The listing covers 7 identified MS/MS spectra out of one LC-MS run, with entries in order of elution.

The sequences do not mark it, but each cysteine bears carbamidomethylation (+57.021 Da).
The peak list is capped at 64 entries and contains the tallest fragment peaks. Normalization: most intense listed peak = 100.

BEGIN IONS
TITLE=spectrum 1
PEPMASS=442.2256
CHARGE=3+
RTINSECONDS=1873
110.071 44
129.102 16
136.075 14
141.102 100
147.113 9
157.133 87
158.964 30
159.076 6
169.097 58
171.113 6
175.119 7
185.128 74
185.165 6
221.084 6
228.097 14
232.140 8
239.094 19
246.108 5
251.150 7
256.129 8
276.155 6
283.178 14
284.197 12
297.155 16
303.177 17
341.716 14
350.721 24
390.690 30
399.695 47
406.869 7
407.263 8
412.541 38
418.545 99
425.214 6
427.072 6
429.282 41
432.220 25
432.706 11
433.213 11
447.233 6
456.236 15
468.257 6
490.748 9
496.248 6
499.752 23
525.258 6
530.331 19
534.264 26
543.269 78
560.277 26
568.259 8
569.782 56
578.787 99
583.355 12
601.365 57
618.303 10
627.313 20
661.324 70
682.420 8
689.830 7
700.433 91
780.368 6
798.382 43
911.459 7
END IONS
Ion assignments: 175.119 = y1, 232.140 = y2, 303.177 = y3, 432.220 = y4, 560.277 = y5, 661.324 = y6, 798.382 = y7, 399.695 = y7^2+, 911.459 = y8, 456.236 = y8^2+, 499.752 = y9^2+, 543.269 = y10^2+, 578.787 = y11^2+, 627.313 = y12^2+, 418.545 = y12^3+, 169.097 = b2, 780.368 = y7-18, 390.690 = y7-18^2+, 490.748 = y9-18^2+, 534.264 = y10-18^2+, 569.782 = y11-18^2+, 618.303 = y12-18^2+, 141.102 = a2, 159.076 = int(AS), 228.097 = int(ASS-18), 246.108 = int(ASS), 251.150 = int(LH), 256.129 = int(PAS), 425.214 = int(SSLH), 110.071 = Imm-H
Likeliest peptide: APASSLHTQEAGR [almost certain, 99%]
Formula: C54H89N19O20
Intensity explained: 58%
Stretches of unproven order: none

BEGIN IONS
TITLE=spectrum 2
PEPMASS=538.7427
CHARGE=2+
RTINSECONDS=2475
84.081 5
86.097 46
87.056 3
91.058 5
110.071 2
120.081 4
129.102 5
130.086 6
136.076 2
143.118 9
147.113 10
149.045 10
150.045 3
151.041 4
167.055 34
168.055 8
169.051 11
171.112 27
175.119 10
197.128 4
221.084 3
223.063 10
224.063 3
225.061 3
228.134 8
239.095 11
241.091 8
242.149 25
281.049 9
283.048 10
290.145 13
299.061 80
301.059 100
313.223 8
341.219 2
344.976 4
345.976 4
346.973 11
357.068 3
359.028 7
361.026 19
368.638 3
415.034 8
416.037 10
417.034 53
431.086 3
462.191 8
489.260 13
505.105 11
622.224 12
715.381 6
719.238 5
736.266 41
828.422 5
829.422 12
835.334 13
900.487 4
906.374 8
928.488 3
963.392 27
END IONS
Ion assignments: 175.119 = y1, 290.145 = y2, 462.191 = y4, 622.224 = y5, 736.266 = y6, 368.638 = y6^2+, 835.334 = y7, 906.374 = y8, 963.392 = y9, 171.112 = b2, 242.149 = b3, 341.219 = b4, 719.238 = y6-17, 143.118 = a2, 313.223 = a4, 228.134 = int(GAV), 86.097 = Imm-L/I, 87.056 = Imm-N
Likeliest peptide: IGAVNCGDDR [almost certain, 99%]
Formula: C41H69N15O17S
Intensity explained: 34%
Stretches of unproven order: G7-D8

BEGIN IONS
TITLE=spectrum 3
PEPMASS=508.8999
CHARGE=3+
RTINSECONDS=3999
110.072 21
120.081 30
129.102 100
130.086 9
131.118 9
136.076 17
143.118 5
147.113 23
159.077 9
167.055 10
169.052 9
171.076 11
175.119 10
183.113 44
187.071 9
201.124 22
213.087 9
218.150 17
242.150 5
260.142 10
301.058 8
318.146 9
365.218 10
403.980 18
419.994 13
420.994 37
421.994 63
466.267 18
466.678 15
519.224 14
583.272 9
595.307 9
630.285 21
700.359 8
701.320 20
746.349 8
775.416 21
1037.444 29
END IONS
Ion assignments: 147.113 = y1, 218.150 = y2, 365.218 = y3, 183.113 = y3^2+, 466.267 = y4, 595.307 = y5, 1037.444 = y9, 519.224 = y9^2+, 583.272 = y10^2+, 129.102 = y1-18, 130.086 = y1-17, 201.124 = a2, 120.081 = Imm-F
Likeliest peptide: EVMKPDDDETFAK [almost certain, 99%]
Formula: C65H101N15O25S
Intensity explained: 47%
Stretches of unproven order: E1-M3, P5-D8

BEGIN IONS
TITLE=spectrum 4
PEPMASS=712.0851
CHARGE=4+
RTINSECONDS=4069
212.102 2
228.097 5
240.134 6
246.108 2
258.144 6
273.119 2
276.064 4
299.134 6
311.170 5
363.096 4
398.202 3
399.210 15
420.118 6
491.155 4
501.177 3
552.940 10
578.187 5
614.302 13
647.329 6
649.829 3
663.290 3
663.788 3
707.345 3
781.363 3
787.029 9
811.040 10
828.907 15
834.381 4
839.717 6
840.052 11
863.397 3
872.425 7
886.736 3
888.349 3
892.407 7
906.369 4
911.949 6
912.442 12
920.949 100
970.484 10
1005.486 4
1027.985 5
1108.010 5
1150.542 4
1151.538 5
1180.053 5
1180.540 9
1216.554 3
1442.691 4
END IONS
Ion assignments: 399.210 = y3, 1005.486 = y9, 649.829 = y11^2+, 828.907 = y14^2+, 552.940 = y14^3+, 872.425 = y15^2+, 920.949 = y16^2+, 614.302 = y16^3+, 970.484 = y17^2+, 647.329 = y17^3+, 1108.010 = y19^2+, 1151.538 = y20^2+, 787.029 = y21^3+, 839.717 = y23^3+, 863.397 = y24^3+, 892.407 = y25^3+, 258.144 = b3, 906.369 = b10, 834.381 = y7-17, 911.949 = y16-18^2+, 912.442 = y16-17^2+, 240.134 = b3-18, 311.170 = b4-18, 398.202 = b5-18, 888.349 = b10-18, 228.097 = int(SAS-18), 246.108 = int(SAS), 276.064 = int(CD), 363.096 = int(SCD), 420.118 = int(GSCD), 840.052 = y23^3+ isotope
Likeliest peptide: VASASAGSCDVPSPFNHRPGSHLDSHR [almost certain, 99%]
Formula: C118H181N41O40S
Intensity explained: 80%
Stretches of unproven order: V1-A2, S5-A6, C9-D10, P14-N16, H17-R18, P19-D24, S25-R27

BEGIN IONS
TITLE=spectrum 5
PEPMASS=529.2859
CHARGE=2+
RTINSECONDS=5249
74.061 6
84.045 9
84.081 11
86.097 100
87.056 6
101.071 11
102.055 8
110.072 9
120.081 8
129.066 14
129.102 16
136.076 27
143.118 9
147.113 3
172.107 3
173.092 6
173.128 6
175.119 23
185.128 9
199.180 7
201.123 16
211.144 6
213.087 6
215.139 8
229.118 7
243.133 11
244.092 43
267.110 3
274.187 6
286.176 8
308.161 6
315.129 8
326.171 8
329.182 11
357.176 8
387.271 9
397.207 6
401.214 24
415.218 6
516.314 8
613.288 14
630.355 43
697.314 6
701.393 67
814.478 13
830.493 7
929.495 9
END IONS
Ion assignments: 175.119 = y1, 274.187 = y2, 387.271 = y3, 516.314 = y4, 630.355 = y5, 701.393 = y6, 814.478 = y7, 929.495 = y8, 129.066 = b2, 244.092 = b3, 357.176 = b4, 101.071 = a2, 329.182 = a4, 185.128 = int(LA), 201.123 = int(DL-28), 215.139 = int(EL-28), 229.118 = int(DL), 243.133 = int(EL), 315.129 = int(ANE), 84.045 = Imm-E-18, 86.097 = Imm-L/I, 87.056 = Imm-N, 102.055 = Imm-E
Likeliest peptide: AGDLANELVR [almost certain, 99%]
Formula: C44H76N14O16
Intensity explained: 68%
Stretches of unproven order: A1-G2

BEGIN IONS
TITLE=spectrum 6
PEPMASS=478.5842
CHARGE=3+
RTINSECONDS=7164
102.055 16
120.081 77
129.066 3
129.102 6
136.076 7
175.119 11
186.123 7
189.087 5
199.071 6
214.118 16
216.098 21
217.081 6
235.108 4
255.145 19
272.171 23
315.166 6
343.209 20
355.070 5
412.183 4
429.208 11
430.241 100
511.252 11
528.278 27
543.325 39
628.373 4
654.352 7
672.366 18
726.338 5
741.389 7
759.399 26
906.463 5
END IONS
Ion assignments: 175.119 = y1, 272.171 = y2, 343.209 = y3, 430.241 = y4, 543.325 = y5, 672.366 = y6, 759.399 = y7, 906.463 = y8, 216.098 = b2, 315.166 = b3, 429.208 = b4, 528.278 = b5, 255.145 = y2-17, 654.352 = y6-18, 741.389 = y7-18, 199.071 = b2-17, 412.183 = b4-17, 511.252 = b5-17, 186.123 = int(NV-28), 189.087 = int(SE-28), 214.118 = int(NV), 217.081 = int(SE), 235.108 = int(FS), 102.055 = Imm-E, 120.081 = Imm-F
Likeliest peptide: TNVNVFSELSAPR [almost certain, 99%]
Formula: C62H100N18O21
Intensity explained: 94%
Stretches of unproven order: T1-N2

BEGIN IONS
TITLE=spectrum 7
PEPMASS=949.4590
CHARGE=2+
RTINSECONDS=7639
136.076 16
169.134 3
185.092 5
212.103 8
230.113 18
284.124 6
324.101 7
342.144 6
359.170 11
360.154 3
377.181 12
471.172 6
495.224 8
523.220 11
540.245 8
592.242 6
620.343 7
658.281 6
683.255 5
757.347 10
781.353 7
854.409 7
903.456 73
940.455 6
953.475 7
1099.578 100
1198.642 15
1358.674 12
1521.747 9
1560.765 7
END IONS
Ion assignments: 620.343 = y5, 903.456 = y8, 1099.578 = y10, 1198.642 = y11, 1358.674 = y12, 1521.747 = y13, 230.113 = b2, 377.181 = b3, 540.245 = b4, 212.103 = b2-18, 359.170 = b3-18, 360.154 = b3-17, 523.220 = b4-17, 683.255 = b5-17, 940.455 = prec-18^2+, 284.124 = int(PGE), 324.101 = int(YC), 471.172 = int(FYC), 658.281 = int(PGESTW), 136.076 = Imm-Y
Likeliest peptide: QTFYCVPVPGESTWVK [highly likely, 90%]
Formula: C88H128N20O25S
Intensity explained: 84%
Stretches of unproven order: Q1-T2, P7-V8, P9-E11, S12-K16

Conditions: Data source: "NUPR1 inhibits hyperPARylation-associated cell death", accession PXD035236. The sample analysed here came from Homo sapiens. Recorded for this sample: strain: MiaPaCa-2; material: cell lysate immunoprecipitate; genotype: GFP-NUPR1 overexpression; treatment: control (complete DMEM); time: 24 h; extract: anti-GFP immunoprecipitation (GFP-Trap). enzyme=trypsin. The peptide ions were fragmented by HCD; the mass spectrometer was Q Exactive Plus.